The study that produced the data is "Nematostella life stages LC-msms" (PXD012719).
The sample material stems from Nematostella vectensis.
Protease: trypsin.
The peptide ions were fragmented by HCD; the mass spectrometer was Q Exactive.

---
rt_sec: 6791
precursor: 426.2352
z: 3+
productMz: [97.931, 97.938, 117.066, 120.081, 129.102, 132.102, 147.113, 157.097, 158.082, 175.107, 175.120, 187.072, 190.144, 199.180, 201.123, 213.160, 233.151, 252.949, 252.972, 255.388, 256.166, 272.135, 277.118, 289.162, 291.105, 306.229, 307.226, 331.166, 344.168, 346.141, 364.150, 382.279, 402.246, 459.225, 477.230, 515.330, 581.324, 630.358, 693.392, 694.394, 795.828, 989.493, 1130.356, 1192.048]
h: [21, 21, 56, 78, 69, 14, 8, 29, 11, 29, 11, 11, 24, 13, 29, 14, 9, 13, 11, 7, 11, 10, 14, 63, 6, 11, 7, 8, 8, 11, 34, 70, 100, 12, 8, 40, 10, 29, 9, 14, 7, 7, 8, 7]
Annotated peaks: 175.120 y1 +R, 289.162 y2 +N, 402.246 y3 +I, 515.330 y4 +L, 630.358 y5 +D, 277.118 b2 +FE, 364.150 b3 +S, 477.230 b4 +L, 272.135 y2-NH3, 346.141 b3-H2O, 459.225 b4-H2O, 187.072 int. AD, 201.123 int. SL, 213.160 int. LV, 120.081 immonium F
Candidates, best first:
1. FESLVADLINR (99%)
PTMs: none; Elemental formula: C57H93N15O18; Monoisotopic mass: 1275.6823 Da; Precursor mass error: +1.1 ppm; Bonds covered: 8 of 10; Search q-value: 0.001; Protein: Stress-70 protein, mitochondrial (NEMVEDRAFT_v1g86017, A7RLN7); Position in protein: 310-320; Protein's organism: Nematostella vectensis; Precursor neutral mass: 1275.684 Da; Residues whose order the peaks leave open: F1-E2, V5-A6